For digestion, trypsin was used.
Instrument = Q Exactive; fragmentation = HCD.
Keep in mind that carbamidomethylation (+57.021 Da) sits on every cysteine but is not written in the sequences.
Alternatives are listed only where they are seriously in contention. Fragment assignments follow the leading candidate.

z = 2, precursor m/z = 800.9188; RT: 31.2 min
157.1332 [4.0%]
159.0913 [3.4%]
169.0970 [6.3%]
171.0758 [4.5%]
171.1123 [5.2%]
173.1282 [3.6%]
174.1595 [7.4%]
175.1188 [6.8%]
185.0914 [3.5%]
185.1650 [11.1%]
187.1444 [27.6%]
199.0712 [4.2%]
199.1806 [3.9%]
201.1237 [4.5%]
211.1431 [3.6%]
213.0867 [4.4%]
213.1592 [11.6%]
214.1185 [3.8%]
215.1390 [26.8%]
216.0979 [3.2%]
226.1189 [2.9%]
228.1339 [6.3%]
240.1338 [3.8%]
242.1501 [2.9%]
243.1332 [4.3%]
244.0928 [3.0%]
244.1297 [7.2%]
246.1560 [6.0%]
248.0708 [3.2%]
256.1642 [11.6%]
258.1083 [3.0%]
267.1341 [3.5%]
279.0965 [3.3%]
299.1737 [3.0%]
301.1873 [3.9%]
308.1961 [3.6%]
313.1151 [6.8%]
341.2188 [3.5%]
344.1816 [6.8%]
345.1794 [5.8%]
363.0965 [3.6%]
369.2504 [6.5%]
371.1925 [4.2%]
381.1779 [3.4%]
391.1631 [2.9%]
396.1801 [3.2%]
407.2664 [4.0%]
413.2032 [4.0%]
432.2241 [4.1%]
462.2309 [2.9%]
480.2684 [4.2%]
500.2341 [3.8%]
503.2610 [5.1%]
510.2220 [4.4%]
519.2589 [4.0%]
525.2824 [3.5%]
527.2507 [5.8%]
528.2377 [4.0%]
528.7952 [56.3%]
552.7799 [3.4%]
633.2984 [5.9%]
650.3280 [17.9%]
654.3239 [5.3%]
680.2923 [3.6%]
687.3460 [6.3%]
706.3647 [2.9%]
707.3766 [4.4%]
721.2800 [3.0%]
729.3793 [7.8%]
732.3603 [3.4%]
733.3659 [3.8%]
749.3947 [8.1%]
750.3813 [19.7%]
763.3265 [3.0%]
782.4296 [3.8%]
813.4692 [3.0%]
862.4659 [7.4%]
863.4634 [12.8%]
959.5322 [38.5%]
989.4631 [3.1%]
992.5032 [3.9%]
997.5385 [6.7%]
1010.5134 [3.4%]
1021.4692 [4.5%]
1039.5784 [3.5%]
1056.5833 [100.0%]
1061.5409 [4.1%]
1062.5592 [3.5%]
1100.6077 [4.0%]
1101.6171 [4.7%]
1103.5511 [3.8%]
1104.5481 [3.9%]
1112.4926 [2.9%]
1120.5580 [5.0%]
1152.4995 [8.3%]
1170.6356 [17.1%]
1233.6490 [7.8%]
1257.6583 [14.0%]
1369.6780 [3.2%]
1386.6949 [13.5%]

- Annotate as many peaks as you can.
  175.1188 -> y1, 246.1560 -> y2, 432.2241 -> y4, 503.2610 -> y5, 650.3280 -> y6, 749.3947 -> y7, 959.5322 -> y9, 480.2684 -> y9++, 1056.5833 -> y10, 528.7952 -> y10++, 1170.6356 -> y11, 1257.6583 -> y12, 1386.6949 -> y13, 215.1390 -> b2, 344.1816 -> b3, 633.2984 -> y6-NH3, 732.3603 -> y7-NH3, 1369.6780 -> y13-NH3, 413.2032 -> b4-H2O, 527.2507 -> b5-H2O, 187.1444 -> a2, 185.1650 -> internal LV-CO, 211.1431 -> internal PL, 213.1592 -> internal LV, 243.1332 -> internal LE, 258.1083 -> internal AGE, 308.1961 -> internal PPL, 407.2664 -> internal PPLV

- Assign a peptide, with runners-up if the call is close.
  TLESNPPLVFAGEAR
Chance of being right: 99%